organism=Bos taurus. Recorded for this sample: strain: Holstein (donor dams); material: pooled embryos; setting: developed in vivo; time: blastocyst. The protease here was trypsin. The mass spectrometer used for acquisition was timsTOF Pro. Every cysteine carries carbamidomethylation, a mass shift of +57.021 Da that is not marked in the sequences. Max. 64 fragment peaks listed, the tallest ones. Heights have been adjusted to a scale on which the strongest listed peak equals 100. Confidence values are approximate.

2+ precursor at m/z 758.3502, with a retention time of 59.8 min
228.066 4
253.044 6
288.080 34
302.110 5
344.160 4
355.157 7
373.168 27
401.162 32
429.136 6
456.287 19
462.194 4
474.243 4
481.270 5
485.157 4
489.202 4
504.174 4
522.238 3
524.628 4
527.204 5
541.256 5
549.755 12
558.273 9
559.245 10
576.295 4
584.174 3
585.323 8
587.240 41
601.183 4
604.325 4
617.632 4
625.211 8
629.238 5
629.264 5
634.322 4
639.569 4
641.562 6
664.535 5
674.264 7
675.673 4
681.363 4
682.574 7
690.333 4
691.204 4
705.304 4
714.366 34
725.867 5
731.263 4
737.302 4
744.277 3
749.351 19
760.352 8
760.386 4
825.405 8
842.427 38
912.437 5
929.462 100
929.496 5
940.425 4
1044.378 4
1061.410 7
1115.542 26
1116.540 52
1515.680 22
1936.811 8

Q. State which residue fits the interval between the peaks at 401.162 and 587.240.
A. Subtraction gives 186.078, which matches the residue mass of tryptophan (W) (186.079).

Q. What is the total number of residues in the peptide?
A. Its length is 13 residues.

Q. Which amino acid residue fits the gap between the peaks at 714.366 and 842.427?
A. The separation is 128.061, consistent with glutamine (Q) at residue mass 128.059.

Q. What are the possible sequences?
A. DDGLWSQEEPAIR (almost certain)

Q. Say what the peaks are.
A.
ion	m/z
b3	288.080
a4	373.168
b4	401.162
y4	456.287
y9-NH3(2+)	549.755
y9(2+)	558.273
a5	559.245
y5	585.323
b5	587.240
y11-H2O(2+)	634.322
b6	674.264
y6	714.366
precursor-H2O(2+)	749.351
y7-NH3	825.405
y7	842.427
y8-NH3	912.437
y8	929.462
y9	1115.542

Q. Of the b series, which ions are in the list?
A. b3, b4, b5 and b6.

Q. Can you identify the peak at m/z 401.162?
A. m/z 401.162: b4, the first 4 residues (DDGL), charge 1+.